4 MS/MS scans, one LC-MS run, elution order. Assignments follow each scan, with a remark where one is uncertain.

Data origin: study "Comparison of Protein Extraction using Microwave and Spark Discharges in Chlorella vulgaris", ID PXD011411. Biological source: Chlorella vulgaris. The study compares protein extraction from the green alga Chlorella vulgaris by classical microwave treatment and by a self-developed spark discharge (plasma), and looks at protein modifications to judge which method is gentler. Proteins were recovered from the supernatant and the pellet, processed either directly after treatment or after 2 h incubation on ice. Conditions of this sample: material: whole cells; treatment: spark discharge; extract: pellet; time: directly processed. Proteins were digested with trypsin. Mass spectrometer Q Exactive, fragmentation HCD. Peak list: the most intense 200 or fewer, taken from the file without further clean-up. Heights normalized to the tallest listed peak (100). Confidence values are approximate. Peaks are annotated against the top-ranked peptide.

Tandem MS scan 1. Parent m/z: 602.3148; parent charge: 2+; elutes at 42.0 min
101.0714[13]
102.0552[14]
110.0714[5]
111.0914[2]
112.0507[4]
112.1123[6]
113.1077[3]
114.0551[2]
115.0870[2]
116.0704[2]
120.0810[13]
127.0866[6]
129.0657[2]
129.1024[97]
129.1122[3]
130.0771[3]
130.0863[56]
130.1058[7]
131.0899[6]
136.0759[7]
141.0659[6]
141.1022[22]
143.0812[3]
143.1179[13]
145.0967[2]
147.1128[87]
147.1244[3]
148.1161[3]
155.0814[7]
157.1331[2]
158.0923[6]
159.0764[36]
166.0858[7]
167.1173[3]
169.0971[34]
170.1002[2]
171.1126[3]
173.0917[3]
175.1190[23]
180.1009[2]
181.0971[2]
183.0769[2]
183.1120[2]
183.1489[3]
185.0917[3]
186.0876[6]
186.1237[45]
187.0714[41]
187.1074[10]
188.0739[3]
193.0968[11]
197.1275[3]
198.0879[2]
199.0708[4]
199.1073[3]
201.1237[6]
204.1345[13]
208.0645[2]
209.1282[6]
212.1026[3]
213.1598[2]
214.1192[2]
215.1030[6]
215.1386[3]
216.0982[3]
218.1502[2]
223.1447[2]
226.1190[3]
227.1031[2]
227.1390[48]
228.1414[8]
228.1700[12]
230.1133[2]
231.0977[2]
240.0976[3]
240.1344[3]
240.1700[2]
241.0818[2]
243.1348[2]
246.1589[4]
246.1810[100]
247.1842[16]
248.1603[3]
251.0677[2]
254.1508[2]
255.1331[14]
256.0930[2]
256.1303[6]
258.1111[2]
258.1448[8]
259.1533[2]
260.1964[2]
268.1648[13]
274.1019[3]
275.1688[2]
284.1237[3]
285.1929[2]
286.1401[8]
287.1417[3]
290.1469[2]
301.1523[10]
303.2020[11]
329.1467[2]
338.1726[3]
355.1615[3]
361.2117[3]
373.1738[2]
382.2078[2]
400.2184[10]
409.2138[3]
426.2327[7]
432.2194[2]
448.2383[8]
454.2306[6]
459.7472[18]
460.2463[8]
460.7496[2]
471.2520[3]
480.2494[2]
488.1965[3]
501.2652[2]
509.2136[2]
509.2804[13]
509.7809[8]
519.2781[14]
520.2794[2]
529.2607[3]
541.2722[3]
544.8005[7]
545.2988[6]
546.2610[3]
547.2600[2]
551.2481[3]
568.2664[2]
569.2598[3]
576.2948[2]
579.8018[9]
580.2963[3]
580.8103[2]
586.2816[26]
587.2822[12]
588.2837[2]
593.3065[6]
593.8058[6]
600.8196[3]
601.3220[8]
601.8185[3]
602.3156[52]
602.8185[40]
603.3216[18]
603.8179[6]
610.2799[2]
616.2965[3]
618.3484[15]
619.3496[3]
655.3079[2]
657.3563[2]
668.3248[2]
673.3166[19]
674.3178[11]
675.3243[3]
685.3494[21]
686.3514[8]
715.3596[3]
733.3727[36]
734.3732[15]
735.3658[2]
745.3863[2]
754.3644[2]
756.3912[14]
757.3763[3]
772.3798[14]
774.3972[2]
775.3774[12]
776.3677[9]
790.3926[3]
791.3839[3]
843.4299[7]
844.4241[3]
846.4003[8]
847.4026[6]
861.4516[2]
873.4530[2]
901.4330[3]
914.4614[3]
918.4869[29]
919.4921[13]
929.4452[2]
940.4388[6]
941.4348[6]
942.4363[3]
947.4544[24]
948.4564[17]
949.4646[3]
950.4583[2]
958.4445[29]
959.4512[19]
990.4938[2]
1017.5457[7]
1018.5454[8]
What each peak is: 147.11 y1 +K, 246.18 y2 +V, 361.21 y3 +D, 448.24 y4 +S, 519.28 y5 +A, 618.35 y6 +V, 733.37 y7 +D, 918.49 y8 +K(cam), 459.75 y8^2, 1017.55 y9 +V, 509.28 y9^2, 544.80 y10^2 +A, 187.07 b2 +DA, 286.14 b3 +V, 471.25 b4 +K(cam), 586.28 b5 +D, 685.35 b6 +V, 756.39 b7 +A, 843.43 b8 +S, 958.44 b9 +D, 529.26 b10^2 +V, 129.10 y1-18, 130.09 y1-17, 228.17 y2-18, 501.27 y5-18, 715.36 y7-18, 454.23 b4-17, 568.27 b5-18, 569.26 b5-17, 668.32 b6-17, 940.44 b9-18, 159.08 a2, 258.14 a3, 657.36 a6, 593.31 prec-18^2, 593.81 prec-17^2, 602.32 prec^2, 143.12 internal-AV-28, 171.11 internal-AV, 187.11 internal-DV-28, 215.10 internal-DV, 256.09 internal-ASD-18, 274.10 internal-ASD, 285.19 internal-VK(cam), 301.15 internal-K(cam)D, 373.17 internal-DVAS, 400.22 internal-VK(cam)D, 131.09 y1-17 M+1, 148.12 y1 M+1, 188.07 b2 M+1, 247.18 y2 M+1, 287.14 b3 M+1, 460.25 y8^2 M+1, 460.75 y8^2 M+2, 509.78 y9^2 M+1, 520.28 y5 M+1, 545.30 y10^2 M+1, 587.28 b5 M+1, 588.28 b5 M+2, 602.82 prec^2 M+1, 603.32 prec^2 M+2, 603.82 prec^2 M+3, 619.35 y6 M+1, 686.35 b6 M+1, 734.37 y7 M+1, 919.49 y8 M+1, 941.43 b9-18 M+1, 942.44 b9-18 M+2, 959.45 b9 M+1, 1018.55 y9 M+1
Suggested sequence: DAVK(cam)DVASDVK [75%]

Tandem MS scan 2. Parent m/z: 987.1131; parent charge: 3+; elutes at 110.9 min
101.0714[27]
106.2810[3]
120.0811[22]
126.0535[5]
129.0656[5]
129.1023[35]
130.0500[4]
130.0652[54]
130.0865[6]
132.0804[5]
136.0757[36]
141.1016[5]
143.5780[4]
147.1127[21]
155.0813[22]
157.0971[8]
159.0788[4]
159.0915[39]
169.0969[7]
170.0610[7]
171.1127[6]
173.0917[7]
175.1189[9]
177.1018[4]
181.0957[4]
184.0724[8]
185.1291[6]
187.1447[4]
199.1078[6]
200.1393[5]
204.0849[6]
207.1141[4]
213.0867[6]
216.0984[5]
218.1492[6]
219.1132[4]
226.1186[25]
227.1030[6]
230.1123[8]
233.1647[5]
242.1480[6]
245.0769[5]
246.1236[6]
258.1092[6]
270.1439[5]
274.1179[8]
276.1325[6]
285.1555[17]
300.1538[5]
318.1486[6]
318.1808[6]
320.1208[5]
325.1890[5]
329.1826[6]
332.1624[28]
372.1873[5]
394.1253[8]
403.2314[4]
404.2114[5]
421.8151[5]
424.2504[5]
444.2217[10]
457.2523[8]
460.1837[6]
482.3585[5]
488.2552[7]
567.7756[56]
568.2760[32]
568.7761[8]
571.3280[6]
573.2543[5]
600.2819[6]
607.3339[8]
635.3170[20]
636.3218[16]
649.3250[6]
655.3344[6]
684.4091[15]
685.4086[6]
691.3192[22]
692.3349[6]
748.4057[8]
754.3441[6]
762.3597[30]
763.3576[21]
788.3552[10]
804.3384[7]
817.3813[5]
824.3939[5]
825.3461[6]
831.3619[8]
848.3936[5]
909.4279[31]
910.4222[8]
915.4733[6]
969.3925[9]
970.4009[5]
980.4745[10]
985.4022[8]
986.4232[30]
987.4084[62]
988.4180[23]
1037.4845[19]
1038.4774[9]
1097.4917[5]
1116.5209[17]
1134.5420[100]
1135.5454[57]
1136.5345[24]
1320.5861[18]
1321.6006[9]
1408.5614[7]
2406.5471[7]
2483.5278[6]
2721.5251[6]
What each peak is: 147.11 y1 +K, 218.15 y2 +A, 691.32 y6, 762.36 y7 +A, 909.43 y8 +F, 980.47 y9 +A, 1037.48 y10 +G, 1134.54 y11 +P, 567.78 y11^2, 1320.59 y13 +GE, 157.10 b2 +GV, 285.16 b3 +Q, 372.19 b4 +S, 804.34 b8, 130.09 y1-17, 200.14 y2-18, 329.18 y3-18, 573.25 y5-17, 1116.52 y11-18, 788.36 y15-18^2, 985.40 b10-17, 129.10 a2, 129.07 internal-GA, 155.08 internal-PG, 171.11 internal-PT-28, 173.09 internal-AT, 181.10 internal-PT-18, 199.11 internal-PT, 216.10 internal-QS, 219.11 internal-AF, 226.12 internal-PGA, 227.10 internal-EP, 230.11 internal-TQ, 245.08 internal-ED, 246.12 internal-SW-28, 274.12 internal-SW, 276.13 internal-GAF, 444.22 internal-PGAFA, 460.18 internal-SWGE, 101.07 imm. Q, 120.08 imm. F, 136.08 imm. Y, 159.09 imm. W, 568.28 y11^2 M+1, 568.78 y11^2 M+2, 763.36 y7 M+1, 1135.55 y11 M+1, 1321.60 y13 M+1
Suggested sequence: GVQSTEDSPTLSYSWGEPGAFATQDEAK at M+1 [90%]

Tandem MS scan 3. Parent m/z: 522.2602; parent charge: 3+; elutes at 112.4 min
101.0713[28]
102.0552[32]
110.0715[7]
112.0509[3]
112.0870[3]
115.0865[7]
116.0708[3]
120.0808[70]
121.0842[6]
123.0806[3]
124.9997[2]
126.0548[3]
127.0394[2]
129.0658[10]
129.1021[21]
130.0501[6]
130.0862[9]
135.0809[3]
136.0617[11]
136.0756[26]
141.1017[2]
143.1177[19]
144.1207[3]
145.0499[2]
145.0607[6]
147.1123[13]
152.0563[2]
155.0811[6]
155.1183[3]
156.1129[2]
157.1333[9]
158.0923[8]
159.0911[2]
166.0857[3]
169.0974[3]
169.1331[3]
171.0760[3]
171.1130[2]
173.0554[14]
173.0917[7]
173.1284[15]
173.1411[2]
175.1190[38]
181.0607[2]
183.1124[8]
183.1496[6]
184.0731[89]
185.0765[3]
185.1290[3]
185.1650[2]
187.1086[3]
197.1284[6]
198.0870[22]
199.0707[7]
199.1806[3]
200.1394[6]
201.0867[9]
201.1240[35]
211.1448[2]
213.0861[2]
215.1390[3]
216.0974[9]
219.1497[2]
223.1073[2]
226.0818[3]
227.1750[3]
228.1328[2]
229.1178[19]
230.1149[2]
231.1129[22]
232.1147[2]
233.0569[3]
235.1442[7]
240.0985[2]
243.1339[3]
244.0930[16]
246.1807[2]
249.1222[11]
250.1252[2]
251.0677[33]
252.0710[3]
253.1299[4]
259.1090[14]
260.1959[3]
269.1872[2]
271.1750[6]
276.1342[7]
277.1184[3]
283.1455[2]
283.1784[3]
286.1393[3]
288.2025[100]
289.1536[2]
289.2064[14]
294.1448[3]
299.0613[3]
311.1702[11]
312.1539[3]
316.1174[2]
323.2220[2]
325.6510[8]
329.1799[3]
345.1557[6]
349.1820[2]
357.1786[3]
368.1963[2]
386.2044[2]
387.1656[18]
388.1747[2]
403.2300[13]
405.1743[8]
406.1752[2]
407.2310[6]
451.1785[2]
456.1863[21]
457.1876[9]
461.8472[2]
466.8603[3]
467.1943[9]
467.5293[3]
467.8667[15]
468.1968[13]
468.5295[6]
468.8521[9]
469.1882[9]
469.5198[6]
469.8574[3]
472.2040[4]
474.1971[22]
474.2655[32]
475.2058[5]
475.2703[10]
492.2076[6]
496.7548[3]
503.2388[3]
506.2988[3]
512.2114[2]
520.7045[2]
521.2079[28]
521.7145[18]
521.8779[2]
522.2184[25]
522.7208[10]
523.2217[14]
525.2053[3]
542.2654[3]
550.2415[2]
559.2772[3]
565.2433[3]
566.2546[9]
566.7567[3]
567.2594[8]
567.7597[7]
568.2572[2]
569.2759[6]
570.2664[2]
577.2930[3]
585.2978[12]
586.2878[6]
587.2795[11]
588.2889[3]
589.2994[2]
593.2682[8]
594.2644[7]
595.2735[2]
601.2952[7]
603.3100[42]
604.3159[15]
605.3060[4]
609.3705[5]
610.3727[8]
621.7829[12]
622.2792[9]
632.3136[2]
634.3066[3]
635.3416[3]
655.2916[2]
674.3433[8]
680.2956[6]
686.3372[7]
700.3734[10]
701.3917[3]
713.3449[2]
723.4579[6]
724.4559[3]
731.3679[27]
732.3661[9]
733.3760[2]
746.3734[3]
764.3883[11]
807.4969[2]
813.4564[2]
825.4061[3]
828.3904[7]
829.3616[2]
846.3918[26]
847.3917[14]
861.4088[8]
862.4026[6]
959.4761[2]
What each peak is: 175.12 y1 +R, 288.20 y2 +L, 403.23 y3 +D, 474.27 y4 +A, 603.31 y5 +E, 674.34 y6 +A, 731.37 y7 +G, 846.39 y8 +D, 959.48 y9 +I, 277.12 b2 +EF, 405.17 b3 +Q, 492.21 b4 +S, 158.09 y1-17, 271.18 y2-17, 386.20 y3-17, 585.30 y5-18, 586.29 y5-17, 357.18 y7-18^2, 828.39 y8-18, 829.36 y8-17, 259.11 b2-18, 387.17 b3-18, 474.20 b4-18, 587.28 b5-18, 700.37 b6-18, 102.06 a1, 249.12 a2, 129.07 internal-GA, 145.06 internal-DG-28, 173.06 internal-DG, 173.09 internal-AE-28, 173.13 internal-SI-28, 183.11 internal-SI-18, 198.09 internal-QS-18, 199.18 internal-II-28, 201.09 internal-AE, 201.12 internal-SI, 216.10 internal-QS, 227.18 internal-II, 229.12 internal-ID, 244.09 internal-DGA, 276.13 internal-FQ, 286.14 internal-IDG, 311.17 internal-QSI-18, 329.18 internal-QSI, 101.07 imm. Q, 112.09 imm. R-17, 120.08 imm. F, 121.08 imm. F M+1, 250.13 a2 M+1, 289.21 y2 M+1, 406.18 b3 M+1, 475.27 y4 M+1, 604.32 y5 M+1, 732.37 y7 M+1, 733.38 y7 M+2, 847.39 y8 M+1
Suggested sequence: EFQSIIDGAEADLR at M+1 [99%]

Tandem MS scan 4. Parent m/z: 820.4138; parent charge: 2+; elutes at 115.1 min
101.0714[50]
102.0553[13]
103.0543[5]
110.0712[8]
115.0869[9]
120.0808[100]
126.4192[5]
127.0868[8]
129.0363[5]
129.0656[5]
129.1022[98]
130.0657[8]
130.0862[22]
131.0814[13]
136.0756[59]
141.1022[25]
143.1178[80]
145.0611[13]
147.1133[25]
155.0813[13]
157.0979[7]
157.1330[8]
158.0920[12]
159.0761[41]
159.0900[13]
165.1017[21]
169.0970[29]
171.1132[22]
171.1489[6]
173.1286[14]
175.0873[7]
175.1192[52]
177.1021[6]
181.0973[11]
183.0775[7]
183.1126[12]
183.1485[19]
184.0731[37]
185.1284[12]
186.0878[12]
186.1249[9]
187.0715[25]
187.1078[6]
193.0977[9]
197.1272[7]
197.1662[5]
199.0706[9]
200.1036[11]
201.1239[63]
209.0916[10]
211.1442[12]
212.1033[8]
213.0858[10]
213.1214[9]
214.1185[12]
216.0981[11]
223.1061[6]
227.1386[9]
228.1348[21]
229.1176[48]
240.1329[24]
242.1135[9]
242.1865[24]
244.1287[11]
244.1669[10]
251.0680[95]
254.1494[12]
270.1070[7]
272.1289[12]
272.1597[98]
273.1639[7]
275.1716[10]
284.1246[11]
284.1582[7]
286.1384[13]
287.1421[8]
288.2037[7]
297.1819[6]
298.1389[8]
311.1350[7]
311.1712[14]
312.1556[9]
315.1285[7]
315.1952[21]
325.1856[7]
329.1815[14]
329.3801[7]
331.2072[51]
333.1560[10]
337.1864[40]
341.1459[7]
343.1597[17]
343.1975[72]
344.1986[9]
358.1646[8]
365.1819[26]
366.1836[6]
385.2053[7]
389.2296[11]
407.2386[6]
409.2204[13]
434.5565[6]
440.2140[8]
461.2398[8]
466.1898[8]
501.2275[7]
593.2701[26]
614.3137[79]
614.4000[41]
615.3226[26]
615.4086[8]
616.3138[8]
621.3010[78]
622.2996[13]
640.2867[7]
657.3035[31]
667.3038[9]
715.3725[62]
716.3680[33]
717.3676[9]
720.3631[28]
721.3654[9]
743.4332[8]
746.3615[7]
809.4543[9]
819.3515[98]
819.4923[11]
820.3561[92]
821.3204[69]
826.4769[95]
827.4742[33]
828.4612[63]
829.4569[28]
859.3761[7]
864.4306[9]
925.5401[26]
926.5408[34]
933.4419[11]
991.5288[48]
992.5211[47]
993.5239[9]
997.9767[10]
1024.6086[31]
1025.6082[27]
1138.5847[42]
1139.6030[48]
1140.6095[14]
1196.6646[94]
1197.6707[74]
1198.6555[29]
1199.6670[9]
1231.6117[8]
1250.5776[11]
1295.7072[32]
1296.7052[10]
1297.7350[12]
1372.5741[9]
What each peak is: 175.12 y1 +R, 331.21 y3 +VG, 715.37 y7, 828.46 y8 +L, 991.53 y9 +Y, 1138.58 y10 +F, 229.12 b2 +DL, 286.14 b3 +G, 501.23 b5 +SQ, 158.09 y1-17, 201.12 a2, 284.12 internal-PAD, 343.16 internal-ADVG, 440.21 internal-PADVG, 101.07 imm. Q, 120.08 imm. F, 136.08 imm. Y
Suggested sequence: DLGSQFYLTPADVGR at M+1 [99%]